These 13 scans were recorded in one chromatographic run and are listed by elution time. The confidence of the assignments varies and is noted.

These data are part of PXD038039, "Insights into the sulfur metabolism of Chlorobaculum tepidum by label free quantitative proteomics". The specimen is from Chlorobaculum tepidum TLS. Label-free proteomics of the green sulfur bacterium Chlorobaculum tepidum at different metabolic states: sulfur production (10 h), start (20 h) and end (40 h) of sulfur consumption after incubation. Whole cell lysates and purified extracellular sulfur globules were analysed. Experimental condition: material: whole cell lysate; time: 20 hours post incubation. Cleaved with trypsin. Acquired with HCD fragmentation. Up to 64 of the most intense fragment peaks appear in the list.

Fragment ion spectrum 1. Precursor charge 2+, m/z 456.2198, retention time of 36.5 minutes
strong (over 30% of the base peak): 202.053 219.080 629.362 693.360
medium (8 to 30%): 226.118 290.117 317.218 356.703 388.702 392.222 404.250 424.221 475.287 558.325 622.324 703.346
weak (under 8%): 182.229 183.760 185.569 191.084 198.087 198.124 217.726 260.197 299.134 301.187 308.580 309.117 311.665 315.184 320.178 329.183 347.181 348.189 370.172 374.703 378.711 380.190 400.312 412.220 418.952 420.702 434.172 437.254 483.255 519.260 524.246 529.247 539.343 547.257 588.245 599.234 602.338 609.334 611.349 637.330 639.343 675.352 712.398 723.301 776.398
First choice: AM[+15.9949]AM[+15.9949]ASGLK 0.99
Elemental formula: C36H66N10O13S2 | Precursor mass error: -0.2 ppm | Organism: Chlorobaculum tepidum | Precursor neutral mass: 910.425 Da
Identified fragments: 260.20 -> y2 | 317.22 -> y3 | 404.25 -> y4 | 475.29 -> y5 | 622.32 -> y6 | 311.67 -> y6^2 | 693.36 -> y7 | 347.18 -> y7^2 | 420.70 -> y8^2 | 219.08 -> b2 | 290.12 -> b3 | 558.33 -> y6-CH4SO | 629.36 -> y7-CH4SO | 675.35 -> y7-H2O | 315.18 -> y7-CH4SO^2 | 776.40 -> y8-CH4SO | 388.70 -> y8-CH4SO^2 | 226.12 -> b3-CH4SO | 588.25 -> b7-CH4SO | 191.08 -> a2 | 424.22 -> precursor-CH4SO^2 | 329.18 -> int(ASGL)

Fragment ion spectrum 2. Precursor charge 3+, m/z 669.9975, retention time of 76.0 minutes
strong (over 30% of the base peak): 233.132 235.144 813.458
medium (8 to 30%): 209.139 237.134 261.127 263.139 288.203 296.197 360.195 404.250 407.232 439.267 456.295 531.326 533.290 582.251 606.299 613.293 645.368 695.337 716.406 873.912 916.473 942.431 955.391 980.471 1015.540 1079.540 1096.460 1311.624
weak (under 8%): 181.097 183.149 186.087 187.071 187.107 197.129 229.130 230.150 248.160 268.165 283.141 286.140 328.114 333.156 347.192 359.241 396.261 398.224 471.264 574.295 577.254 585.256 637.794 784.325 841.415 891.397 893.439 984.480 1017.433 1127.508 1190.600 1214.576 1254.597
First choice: YKEM[+15.9949]VNEEGVPANTALAR 0.90
Elemental formula: C85H138N24O30S | Precursor mass error: -1.2 ppm | Organism: Chlorobaculum tepidum | Precursor neutral mass: 2006.971 Da
Identified fragments: 359.24 -> y3 | 531.33 -> y5 | 645.37 -> y6 | 716.41 -> y7 | 813.46 -> y8 | 407.23 -> y8^2 | 1096.46 -> b9 | 229.13 -> y2-NH3 | 398.22 -> y8-H2O^2 | 637.79 -> b11-H2O^2 | 268.17 -> int(VPA) | 283.14 -> int(PAN) | 286.14 -> int(EGV)
Likely also present: HVDTEIPTEEQIHEAEK (3+), giving 237.13 -> b2 | 347.19 -> y3 | 582.25 -> b5 | 613.29 -> y5 | 695.34 -> b6 | 893.44 -> b8

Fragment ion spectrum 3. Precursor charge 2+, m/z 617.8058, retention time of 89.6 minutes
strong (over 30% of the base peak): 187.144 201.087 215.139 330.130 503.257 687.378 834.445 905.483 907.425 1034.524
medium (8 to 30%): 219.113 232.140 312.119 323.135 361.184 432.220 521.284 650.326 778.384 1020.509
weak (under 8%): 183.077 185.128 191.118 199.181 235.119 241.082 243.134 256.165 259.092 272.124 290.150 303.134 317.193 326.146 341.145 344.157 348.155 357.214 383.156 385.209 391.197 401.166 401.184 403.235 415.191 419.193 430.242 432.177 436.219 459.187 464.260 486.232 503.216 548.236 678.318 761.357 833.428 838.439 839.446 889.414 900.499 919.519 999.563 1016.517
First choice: AEEAFALAAEGR 0.99
Elemental formula: C53H83N15O19 | Precursor mass error: -1.6 ppm | Organism: Chlorobaculum tepidum | Precursor neutral mass: 1233.597 Da
Identified fragments: 232.14 -> y2 | 361.18 -> y3 | 432.22 -> y4 | 503.26 -> y5 | 687.38 -> y7 | 834.45 -> y8 | 905.48 -> y9 | 1034.52 -> y10 | 201.09 -> b2 | 330.13 -> b3 | 401.17 -> b4 | 548.24 -> b5 | 344.16 -> y3-NH3 | 415.19 -> y4-NH3 | 486.23 -> y5-NH3 | 1016.52 -> y10-H2O | 183.08 -> b2-H2O | 312.12 -> b3-H2O | 383.16 -> b4-H2O | 185.13 -> int(AL) | 191.12 -> int(AF-CO) | 219.11 -> int(AF) | 241.08 -> int(EE-H2O) | 256.17 -> int(ALA) | 259.09 -> int(EE) | 272.12 -> int(AAE) | 290.15 -> int(AFA) | 348.16 -> int(EAF) | 385.21 -> int(LAAE) | 403.24 -> int(AFAL) | 419.19 -> int(EAFA)

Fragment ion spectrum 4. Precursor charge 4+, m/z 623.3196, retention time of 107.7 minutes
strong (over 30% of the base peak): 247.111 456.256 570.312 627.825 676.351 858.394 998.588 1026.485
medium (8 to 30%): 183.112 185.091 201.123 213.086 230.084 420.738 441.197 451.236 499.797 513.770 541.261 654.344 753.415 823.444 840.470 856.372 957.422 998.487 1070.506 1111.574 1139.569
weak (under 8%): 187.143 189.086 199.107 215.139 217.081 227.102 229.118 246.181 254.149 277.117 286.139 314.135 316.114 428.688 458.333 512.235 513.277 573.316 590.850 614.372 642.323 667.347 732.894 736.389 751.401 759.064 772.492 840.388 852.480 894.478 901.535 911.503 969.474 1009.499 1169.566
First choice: SEELRQDPALPDLDAPESVRPR 0.90
Elemental formula: C105H172N32O38 | Precursor mass error: -0.7 ppm | Organism: Chlorobaculum tepidum | Precursor neutral mass: 2489.249 Da
Identified fragments: 614.37 -> y5 | 840.47 -> y7 | 420.74 -> y7^2 | 911.50 -> y8 | 456.26 -> y8^2 | 513.77 -> y9^2 | 570.31 -> y10^2 | 627.83 -> y11^2 | 676.35 -> y12^2 | 451.24 -> y12^3 | 732.89 -> y13^2 | 217.08 -> b2 | 858.39 -> b7 | 1026.49 -> b9 | 1139.57 -> b10 | 823.44 -> y7-NH3 | 894.48 -> y8-NH3 | 1009.50 -> y9-NH3 | 667.35 -> y12-H2O^2 | 441.20 -> b4-H2O | 840.39 -> b7-H2O | 189.09 -> a2 | 998.49 -> a9 | 1111.57 -> a10 | 185.09 -> int(DP-CO) | 199.11 -> int(PE-CO) | 201.12 -> int(DL-CO) | 213.09 -> int(DP) | 227.10 -> int(PE) | 229.12 -> int(DL) | 314.14 -> int(PES) | 512.24 -> int(PDLDA) | 513.28 -> int(LRQD)
Likely also present: VM[+15.9949]PESNLIVVK (2+), giving 246.18 -> y2 | 247.11 -> b2 | 458.33 -> y4 | 772.49 -> y7 | 901.54 -> y8 | 998.59 -> y9

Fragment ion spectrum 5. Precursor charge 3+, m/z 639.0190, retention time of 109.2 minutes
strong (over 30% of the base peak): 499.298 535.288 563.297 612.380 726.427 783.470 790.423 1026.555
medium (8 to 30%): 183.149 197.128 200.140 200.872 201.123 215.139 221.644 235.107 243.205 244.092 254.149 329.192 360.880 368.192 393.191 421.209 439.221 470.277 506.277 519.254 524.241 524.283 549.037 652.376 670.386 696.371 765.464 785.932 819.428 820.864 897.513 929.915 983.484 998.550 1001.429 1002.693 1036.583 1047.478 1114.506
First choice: KLAGQATINEVNIGIAM[+15.9949]R 0.90
Elemental formula: C81H143N25O26S | Precursor mass error: -0.3 ppm | Organism: Chlorobaculum tepidum | Precursor neutral mass: 1914.035 Da
Identified fragments: 393.19 -> y3 | 506.28 -> y4 | 563.30 -> y5 | 790.42 -> y7 | 670.39 -> b7 | 783.47 -> b8 | 897.51 -> b9 | 1026.56 -> b10 | 329.19 -> y3-CH4SO | 499.30 -> y5-CH4SO | 612.38 -> y6-CH4SO | 726.43 -> y7-CH4SO | 652.38 -> b7-H2O | 765.46 -> b8-H2O
Likely also present: KFPPPEAFSSQSHISSMEQYEK (4+), giving 470.28 -> b4 | 696.37 -> b6 | 1001.43 -> y8 | 1114.51 -> y9

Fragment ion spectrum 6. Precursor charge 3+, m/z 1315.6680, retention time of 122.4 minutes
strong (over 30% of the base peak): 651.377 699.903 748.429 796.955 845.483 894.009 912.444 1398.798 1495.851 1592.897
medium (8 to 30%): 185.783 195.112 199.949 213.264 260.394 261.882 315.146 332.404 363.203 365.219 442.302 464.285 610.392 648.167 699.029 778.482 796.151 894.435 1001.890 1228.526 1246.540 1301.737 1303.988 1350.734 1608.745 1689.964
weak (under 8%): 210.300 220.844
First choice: [+42.0106]-MSGTAWANGTEVPPPAPSTYTPPPPPPPVETPAPAPVVK 0.60
Precursor neutral mass: 3943.982 Da
Identified fragments: 442.30 -> y4 | 610.39 -> y6 | 778.48 -> y8 | 1301.74 -> y13 | 651.38 -> y13^2 | 1398.80 -> y14 | 699.90 -> y14^2 | 1495.85 -> y15 | 748.43 -> y15^2 | 1592.90 -> y16 | 796.96 -> y16^2 | 1689.96 -> y17 | 845.48 -> y17^2 | 894.01 -> y18^2 | 195.11 -> int(PP) | 363.20 -> int(PPPA) | 365.22 -> int(PAPV) | 464.29 -> int(PAPVV)

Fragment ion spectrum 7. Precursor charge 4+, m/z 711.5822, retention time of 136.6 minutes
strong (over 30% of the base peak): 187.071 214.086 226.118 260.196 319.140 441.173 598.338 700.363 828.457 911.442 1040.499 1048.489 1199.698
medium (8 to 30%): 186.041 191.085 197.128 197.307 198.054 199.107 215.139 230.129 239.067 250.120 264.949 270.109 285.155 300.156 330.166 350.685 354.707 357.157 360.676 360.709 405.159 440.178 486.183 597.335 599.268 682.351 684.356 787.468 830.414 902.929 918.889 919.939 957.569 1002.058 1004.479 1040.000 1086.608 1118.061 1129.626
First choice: GEIGNFM[+15.9949]AWYDYNHTTVKPGGNDIK 0.90
Elemental formula: C127H183N33O40S | Precursor mass error: -0.8 ppm | Organism: Chlorobaculum tepidum | Precursor neutral mass: 2842.300 Da
Identified fragments: 260.20 -> y2 | 700.36 -> y7 | 350.69 -> y7^2 | 828.46 -> y8 | 1129.63 -> y11 | 911.44 -> y16^2 | 1004.48 -> y17^2 | 1040.00 -> y18^2 | 187.07 -> b2 | 300.16 -> b3 | 682.35 -> y7-H2O | 902.93 -> y16-NH3^2 | 285.16 -> int(IGN) | 319.14 -> int(GNF) | 405.16 -> int(M[+15.9949]AW) | 441.17 -> int(PGGND) | 1040.50 -> y18^2 isotope

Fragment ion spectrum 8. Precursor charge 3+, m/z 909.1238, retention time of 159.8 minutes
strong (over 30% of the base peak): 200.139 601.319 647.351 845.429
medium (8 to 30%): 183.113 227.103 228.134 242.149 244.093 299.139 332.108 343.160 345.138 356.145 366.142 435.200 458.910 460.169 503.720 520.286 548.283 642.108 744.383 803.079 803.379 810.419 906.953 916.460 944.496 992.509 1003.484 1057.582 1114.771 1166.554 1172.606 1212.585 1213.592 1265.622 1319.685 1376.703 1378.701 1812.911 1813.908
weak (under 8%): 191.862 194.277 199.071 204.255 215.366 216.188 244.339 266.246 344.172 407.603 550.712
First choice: NIDTDQIIPAEHLVYSLSDPEEVK 0.90
Elemental formula: C120H189N29O43 | Precursor mass error: +0.1 ppm | Organism: Chlorobaculum tepidum | Precursor neutral mass: 2724.350 Da
Identified fragments: 601.32 -> y5 | 803.38 -> y7 | 916.46 -> y8 | 1003.48 -> y9 | 1166.55 -> y10 | 1265.62 -> y11 | 1378.70 -> y12 | 1812.91 -> y16 | 906.95 -> y16^2 | 228.13 -> b2 | 343.16 -> b3 | 992.51 -> b9-H2O | 200.14 -> a2 | 332.11 -> int(DTD) | 345.14 -> int(TDQ) | 356.15 -> int(PEE) | 435.20 -> int(PAEH) | 460.17 -> int(DTDQ) | 548.28 -> int(PAEHL) | 647.35 -> int(PAEHLV) | 1813.91 -> y16 isotope

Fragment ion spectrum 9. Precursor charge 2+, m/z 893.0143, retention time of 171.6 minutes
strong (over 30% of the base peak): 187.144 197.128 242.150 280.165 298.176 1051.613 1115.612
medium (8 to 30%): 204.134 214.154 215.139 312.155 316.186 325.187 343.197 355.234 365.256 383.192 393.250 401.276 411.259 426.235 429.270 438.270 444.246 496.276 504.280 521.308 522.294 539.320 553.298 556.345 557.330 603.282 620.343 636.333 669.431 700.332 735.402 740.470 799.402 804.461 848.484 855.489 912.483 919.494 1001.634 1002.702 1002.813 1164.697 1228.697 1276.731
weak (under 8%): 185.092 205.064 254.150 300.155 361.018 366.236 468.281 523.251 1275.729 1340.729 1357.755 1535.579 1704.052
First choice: LTTIQIPVDAIGM[+15.9949]VIGK 0.99
Elemental formula: C80H141N19O24S | Precursor mass error: +1.3 ppm | Organism: Chlorobaculum tepidum | Precursor neutral mass: 1784.014 Da
Identified fragments: 204.13 -> y2 | 620.34 -> y6 | 804.46 -> y8 | 919.49 -> y9 | 1115.61 -> y11 | 1228.70 -> y12 | 215.14 -> b2 | 316.19 -> b3 | 429.27 -> b4 | 557.33 -> b5 | 556.35 -> y6-CH4SO | 669.43 -> y7-CH4SO | 740.47 -> y8-CH4SO | 855.49 -> y9-CH4SO | 1051.61 -> y11-CH4SO | 1164.70 -> y12-CH4SO | 197.13 -> b2-H2O | 298.18 -> b3-H2O | 411.26 -> b4-H2O | 539.32 -> b5-H2O | 187.14 -> a2 | 401.28 -> a4 | 242.15 -> int(AIG) | 300.16 -> int(DAI) | 312.16 -> int(PVD) | 325.19 -> int(TIQ-H2O) | 343.20 -> int(TIQ) | 355.23 -> int(IQI) | 383.19 -> int(PVDA) | 438.27 -> int(QIPV) | 444.25 -> int(TTIQ) | 496.28 -> int(PVDAI) | 553.30 -> int(PVDAIG)

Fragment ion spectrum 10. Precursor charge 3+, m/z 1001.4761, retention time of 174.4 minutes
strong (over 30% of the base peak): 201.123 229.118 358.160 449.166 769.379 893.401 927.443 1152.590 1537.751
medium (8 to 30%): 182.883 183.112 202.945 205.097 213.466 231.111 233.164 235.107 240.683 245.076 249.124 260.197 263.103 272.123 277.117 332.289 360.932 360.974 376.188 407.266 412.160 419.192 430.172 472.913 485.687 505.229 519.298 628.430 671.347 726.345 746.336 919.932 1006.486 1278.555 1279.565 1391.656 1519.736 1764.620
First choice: LDEFGVDFIEGGWPSSNPKDEEFFLK 0.90
Elemental formula: C140H196N30O44 | Precursor mass error: +1.4 ppm | Organism: Chlorobaculum tepidum | Precursor neutral mass: 3001.406 Da
Identified fragments: 260.20 -> y2 | 407.27 -> y3 | 927.44 -> y7 | 1152.59 -> y9 | 1537.75 -> y13 | 769.38 -> y13^2 | 229.12 -> b2 | 358.16 -> b3 | 505.23 -> b4 | 1519.74 -> y13-H2O | 201.12 -> a2 | 205.10 -> int(FG) | 235.11 -> int(DF-CO) | 245.08 -> int(DE) | 249.12 -> int(EF-CO) | 263.10 -> int(DF) | 272.12 -> int(GVD) | 277.12 -> int(EF) | 376.19 -> int(DFI) | 419.19 -> int(FGVD) | 430.17 -> int(EGGW) | 449.17 -> int(DEFG) | 746.34 -> int(PKDEEF)

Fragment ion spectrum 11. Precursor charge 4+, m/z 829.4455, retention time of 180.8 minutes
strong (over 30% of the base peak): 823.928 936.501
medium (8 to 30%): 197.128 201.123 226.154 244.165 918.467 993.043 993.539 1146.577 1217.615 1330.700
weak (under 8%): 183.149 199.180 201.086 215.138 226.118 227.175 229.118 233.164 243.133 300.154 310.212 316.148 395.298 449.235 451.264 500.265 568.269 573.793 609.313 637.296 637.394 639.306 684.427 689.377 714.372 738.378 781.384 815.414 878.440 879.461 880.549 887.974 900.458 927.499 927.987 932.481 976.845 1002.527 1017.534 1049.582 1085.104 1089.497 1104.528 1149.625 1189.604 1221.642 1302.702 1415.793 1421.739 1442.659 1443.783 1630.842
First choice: GFLRDELSVEALIPKPGDRLDLVSNELYR 0.90
Elemental formula: C148H240N40O46 | Precursor mass error: -4.3 ppm | Organism: Chlorobaculum tepidum | Precursor neutral mass: 3313.753 Da
Identified fragments: 451.26 -> y3 | 781.38 -> y6 | 993.54 -> y8 | 1221.64 -> y10 | 689.38 -> y11^2 | 823.93 -> y14^2 | 887.97 -> y15^2 | 936.50 -> y16^2 | 993.04 -> y17^2 | 1049.58 -> y18^2 | 1085.10 -> y19^2 | 1149.63 -> y20^2 | 918.47 -> b8 | 1017.53 -> b9 | 1146.58 -> b10 | 573.79 -> b10^2 | 1217.62 -> b11 | 609.31 -> b11^2 | 1330.70 -> b12 | 1443.78 -> b13 | 738.38 -> y12-NH3^2 | 815.41 -> y14-NH3^2 | 879.46 -> y15-NH3^2 | 927.50 -> y16-H2O^2 | 927.99 -> y16-NH3^2 | 900.46 -> b8-H2O | 500.27 -> b9-H2O^2 | 1302.70 -> b24-NH3^2 | 1415.79 -> a13 | 199.18 -> int(LI-CO) | 201.09 -> int(EA) | 201.12 -> int(LS) | 215.14 -> int(EL-CO) | 226.15 -> int(PK) | 227.18 -> int(LI) | 229.12 -> int(VE) | 243.13 -> int(EL) | 300.15 -> int(VEA) | 316.15 -> int(SVE)

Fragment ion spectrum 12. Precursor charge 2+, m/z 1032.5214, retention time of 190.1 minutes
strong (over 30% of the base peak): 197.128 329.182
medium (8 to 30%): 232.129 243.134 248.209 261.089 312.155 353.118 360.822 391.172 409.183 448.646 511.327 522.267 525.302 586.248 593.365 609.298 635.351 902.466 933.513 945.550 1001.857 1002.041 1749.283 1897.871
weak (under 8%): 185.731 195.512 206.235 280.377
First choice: LLSNPIMEDFSFELVPVN 0.60
Precursor neutral mass: 2063.028 Da
Identified fragments: 232.13 -> y2 | 329.18 -> y3 | 525.30 -> b5 | 312.16 -> y3-NH3

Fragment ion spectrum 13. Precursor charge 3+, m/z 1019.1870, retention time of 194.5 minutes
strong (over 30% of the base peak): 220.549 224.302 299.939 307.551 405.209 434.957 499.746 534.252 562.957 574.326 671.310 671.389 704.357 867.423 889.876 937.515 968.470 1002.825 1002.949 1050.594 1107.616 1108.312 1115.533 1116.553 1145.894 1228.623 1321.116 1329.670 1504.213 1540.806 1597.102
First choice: ELNDRVPLIGFSGAAWTLFTYAVEGGGSK 0.90
Elemental formula: C140H211N35O42 | Precursor mass error: -1.9 ppm | Organism: Chlorobaculum tepidum | Precursor neutral mass: 3054.539 Da
Identified fragments: 405.21 -> y5 | 534.25 -> y6 | 704.36 -> y8 | 867.42 -> y9 | 968.47 -> y10 | 1115.53 -> y11 | 1228.62 -> y12 | 1329.67 -> y13 | 937.52 -> b8 | 1050.59 -> b9 | 1107.62 -> b10 | 1540.81 -> b15